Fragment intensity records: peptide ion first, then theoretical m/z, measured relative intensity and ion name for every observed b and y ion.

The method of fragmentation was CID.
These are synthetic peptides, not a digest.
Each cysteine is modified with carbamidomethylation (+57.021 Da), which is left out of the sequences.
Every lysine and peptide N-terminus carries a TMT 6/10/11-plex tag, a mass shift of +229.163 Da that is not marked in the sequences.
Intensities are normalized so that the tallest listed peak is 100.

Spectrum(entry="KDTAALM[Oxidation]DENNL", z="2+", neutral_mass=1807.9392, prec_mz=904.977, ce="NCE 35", productMz=[529.834,587.428,603.352,660.865,702.455,725.387,751.293,782.408,803.503,839.430,864.377,874.540,945.577,1058.661,1107.499,1205.696,1320.723], intensity=[11,11,11,79,46,18,14,21,7,100,82,29,21,25,7,7,4], ion=["b6^2","b1","b7^2","b8^2","b2","b9^2","y6","b10^2","b3","b11^2","y7","b4","b5","b6","y10","b7","b8"])

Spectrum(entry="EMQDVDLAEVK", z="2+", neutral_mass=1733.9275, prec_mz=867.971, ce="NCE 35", productMz=[359.213,376.276,475.344,490.253,559.319,604.387,618.312,675.424,688.868,733.339,788.508,832.407,903.535,947.434,1002.603,1060.518,1117.630,1131.555,1245.689,1260.598,1359.666,1376.729], intensity=[19,28,29,11,1,20,14,22,2,93,85,21,27,100,59,24,20,26,9,41,24,18], ion=["b1","y1","y2","b2","y8^2","y3","b3","y4","y10^2","b4","y5","b5","y6","b6","y7","b7","y8","b8","y9","b9","b10","y10"])

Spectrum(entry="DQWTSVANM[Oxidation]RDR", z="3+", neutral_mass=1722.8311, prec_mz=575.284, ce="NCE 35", productMz=[175.119,290.146,345.197,389.685,439.219,473.256,482.735,533.259,626.299,659.335,690.328,707.325,717.854,760.383,775.367,847.415,946.483,1017.520], intensity=[11,2,13,1,2,5,2,4,5,14,18,4,6,5,100,6,2,1], ion=["y1","y2","b1","y6^2","y7^2","b2","y8^2","y9^2","y10^2","b3","y11^2","y5","b10^2","b4","b11^2","b5","b6","b7"])

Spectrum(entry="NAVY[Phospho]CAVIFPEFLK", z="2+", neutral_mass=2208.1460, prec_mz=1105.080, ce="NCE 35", productMz=[344.213,376.276,415.250,489.360,514.319,611.376,636.428,757.348,765.471,862.524,897.959,917.379,933.477,988.416,1009.592,1087.484,1122.676,1200.569,1221.745,1292.782,1347.637,1452.812,1573.732,1695.842,1720.801,1794.910,1833.885,1865.947], intensity=[3,19,8,15,7,1,15,8,2,79,2,9,6,16,86,100,31,63,12,8,40,9,4,5,5,5,3,4], ion=["b1","y1","b2","y2","b3","y8^2","y3","b4","y4","y5","y12^2","b5","y13^2","b6","y6","b7","y7","b8","y8","y9","b9","y10","b11","y11","b12","y12","b13","y13"])

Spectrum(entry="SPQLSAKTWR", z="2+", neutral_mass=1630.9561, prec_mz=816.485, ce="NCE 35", productMz=[317.202,361.198,414.255,462.246,489.290,542.314,585.866,609.861,636.390,655.398,658.388,729.429,742.430,819.504,890.541,977.573,1090.657,1170.725,1218.716,1271.772,1315.768,1457.852], intensity=[33,2,4,5,2,9,7,1,10,13,90,24,9,2,7,29,13,5,4,7,100,17], ion=["b1","y2","b2","y3","y6^2","b3","b7^2","y8^2","b8^2","b4","y9^2","b9^2","b5","y4","y5","y6","y7","b7","y8","b8","y9","b9"])

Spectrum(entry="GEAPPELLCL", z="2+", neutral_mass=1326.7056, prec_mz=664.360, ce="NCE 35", productMz=[292.133,405.217,416.234,487.271,518.301,584.324,647.343,744.396,810.419,841.449,912.486,923.504,1036.588], intensity=[43,16,5,28,100,4,16,1,17,24,5,33,88], ion=["y2","y3","b2","b3","y4","b4","y5","y6","b6","y7","y8","b7","b8"])

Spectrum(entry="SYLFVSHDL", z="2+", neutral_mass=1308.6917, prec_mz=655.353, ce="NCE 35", productMz=[317.202,384.188,471.220,480.266,532.292,570.288,589.806,593.350,717.357,740.418,830.441,839.486,926.518,1063.577], intensity=[1,12,17,3,17,9,100,16,3,32,1,56,47,1], ion=["b1","y3","y4","b2","b7^2","y5","b8^2","b3","y6","b4","y7","b5","b6","b7"])

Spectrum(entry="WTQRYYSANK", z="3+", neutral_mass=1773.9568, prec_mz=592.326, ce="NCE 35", productMz=[188.642,376.276,401.232,416.250,482.764,487.761,490.319,517.297,561.356,564.295,565.811,607.811,629.841,643.330,645.356,648.388,680.365,700.351,801.457,811.451,974.514,1214.616], intensity=[1,11,19,7,9,2,16,8,38,7,5,3,9,6,6,26,23,22,21,100,8,1], ion=["y1^2","y1","b4^2","b1","b5^2","y6^2","y2","b2","y3","b6^2","y7^2","b7^2","y8^2","b8^2","b3","y4","y9^2","b9^2","b4","y5","y6","b7"])

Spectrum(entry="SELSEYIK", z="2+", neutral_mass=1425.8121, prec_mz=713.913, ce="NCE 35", productMz=[317.202,376.276,446.245,489.360,559.329,646.361,652.423,775.404,781.466,868.498,938.467,981.582,1051.551,1110.624], intensity=[21,100,87,46,55,31,87,75,28,81,66,62,58,23], ion=["b1","y1","b2","y2","b3","b4","y3","b5","y4","y5","b6","y6","b7","y7"])